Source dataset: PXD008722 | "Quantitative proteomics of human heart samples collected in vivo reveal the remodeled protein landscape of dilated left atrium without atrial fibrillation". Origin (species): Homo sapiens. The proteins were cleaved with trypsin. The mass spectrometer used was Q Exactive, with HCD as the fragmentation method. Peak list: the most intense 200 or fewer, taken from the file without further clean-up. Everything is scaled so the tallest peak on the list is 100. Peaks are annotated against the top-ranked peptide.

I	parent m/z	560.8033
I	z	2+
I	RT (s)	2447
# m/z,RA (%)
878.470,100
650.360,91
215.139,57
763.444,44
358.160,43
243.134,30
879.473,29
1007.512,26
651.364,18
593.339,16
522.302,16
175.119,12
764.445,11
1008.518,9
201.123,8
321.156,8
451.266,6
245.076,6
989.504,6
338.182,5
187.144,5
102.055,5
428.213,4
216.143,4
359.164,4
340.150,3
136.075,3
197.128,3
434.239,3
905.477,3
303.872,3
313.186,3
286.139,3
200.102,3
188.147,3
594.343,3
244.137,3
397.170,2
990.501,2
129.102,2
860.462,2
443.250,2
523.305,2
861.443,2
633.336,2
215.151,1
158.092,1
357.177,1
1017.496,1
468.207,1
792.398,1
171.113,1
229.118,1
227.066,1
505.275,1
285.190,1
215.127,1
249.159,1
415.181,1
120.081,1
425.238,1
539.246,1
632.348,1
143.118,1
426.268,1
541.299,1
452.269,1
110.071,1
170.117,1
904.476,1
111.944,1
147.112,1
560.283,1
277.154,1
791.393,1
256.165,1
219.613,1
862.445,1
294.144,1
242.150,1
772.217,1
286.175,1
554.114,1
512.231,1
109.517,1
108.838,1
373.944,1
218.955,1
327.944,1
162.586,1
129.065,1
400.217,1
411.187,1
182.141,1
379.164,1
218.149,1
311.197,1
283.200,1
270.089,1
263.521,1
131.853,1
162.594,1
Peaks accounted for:
102.055 → imm E
129.065 → internal-GA
136.075 → imm Y
143.118 → internal-LG-CO
158.092 → y1-NH3
171.113 → internal-LG
175.119 → y1
200.102 → internal-GAA
201.123 → internal-DL-CO
215.139 → a2
216.143 → a2 isotope
227.066 → internal-ED-H2O
229.118 → internal-DL
242.150 → internal-LGA
243.134 → b2
244.137 → b2 isotope
245.076 → internal-ED
249.159 → internal-LY-CO
256.165 → internal-AAL
277.154 → internal-LY
286.139 → internal-DLG
313.186 → internal-LGAA
321.156 → y2-NH3
338.182 → y2
340.150 → b3-H2O
357.177 → internal-DLGA
358.160 → b3
359.164 → b3 isotope
415.181 → internal-EDLG
434.239 → y3-NH3
451.266 → y3
452.269 → y3 isotope
505.275 → y4-NH3
522.302 → y4
523.305 → y4 isotope
593.339 → y5
594.343 → y5 isotope
633.336 → y6-NH3
650.360 → y6
651.364 → y6 isotope
763.444 → y7
764.445 → y7 isotope
860.462 → y8-H2O
861.443 → y8-NH3
862.445 → y8-NH3 isotope
878.470 → y8
879.473 → y8 isotope
989.504 → y9-H2O
990.501 → y9-H2O isotope
1007.512 → y9
1008.518 → y9 isotope
Call: LEDLGAALYR [0.99]
Mods: none
Calculated mass: 1119.5924 Da
Measured neutral mass: 1119.592 Da